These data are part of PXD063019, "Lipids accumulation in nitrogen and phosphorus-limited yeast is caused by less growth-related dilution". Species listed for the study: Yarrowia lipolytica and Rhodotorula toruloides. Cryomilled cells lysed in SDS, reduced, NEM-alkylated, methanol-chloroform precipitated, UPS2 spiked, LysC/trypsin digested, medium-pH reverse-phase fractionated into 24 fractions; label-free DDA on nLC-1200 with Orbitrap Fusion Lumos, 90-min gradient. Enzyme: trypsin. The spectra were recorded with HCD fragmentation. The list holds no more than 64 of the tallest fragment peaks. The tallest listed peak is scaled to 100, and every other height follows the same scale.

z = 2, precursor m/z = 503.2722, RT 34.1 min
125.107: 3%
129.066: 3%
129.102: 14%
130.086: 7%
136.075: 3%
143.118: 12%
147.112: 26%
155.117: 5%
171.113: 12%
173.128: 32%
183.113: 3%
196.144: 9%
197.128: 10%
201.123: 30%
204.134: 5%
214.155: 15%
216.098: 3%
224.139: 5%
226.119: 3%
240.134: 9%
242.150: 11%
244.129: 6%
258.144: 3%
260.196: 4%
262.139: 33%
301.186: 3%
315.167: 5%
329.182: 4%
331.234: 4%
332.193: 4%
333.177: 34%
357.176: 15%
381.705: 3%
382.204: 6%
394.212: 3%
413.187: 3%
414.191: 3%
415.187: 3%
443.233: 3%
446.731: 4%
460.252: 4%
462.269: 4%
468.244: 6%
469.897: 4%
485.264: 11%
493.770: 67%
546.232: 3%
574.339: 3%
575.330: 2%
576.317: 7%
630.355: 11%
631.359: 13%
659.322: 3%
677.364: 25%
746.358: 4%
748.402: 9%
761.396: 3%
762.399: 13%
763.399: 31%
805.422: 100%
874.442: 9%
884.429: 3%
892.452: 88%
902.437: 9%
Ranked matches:
1. LSGATNMAIK	99%
PTMs: none
Elemental formula: C42H76N12O14S
Explained intensity: 50%
Bond coverage: 9 of 9
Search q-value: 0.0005
Order not fixed by the main ion series: none
Peak annotations:
129.066	GA internal
129.102	y(1)-H2O
130.086	y(1)-NH3
147.112	y(1)
173.128	a(2)
183.113	b(2)-H2O
201.123	b(2)
216.098	TN internal
240.134	b(3)-H2O
258.144	b(3)
260.196	y(2)
301.186	a(4)
329.182	b(4)
331.234	y(3)
394.212	y(8)-H2O^2
446.731	y(9)^2
462.269	y(4)
576.317	y(5)
677.364	y(6)
748.402	y(7)
805.422	y(8)
874.442	y(9)-H2O
892.452	y(9)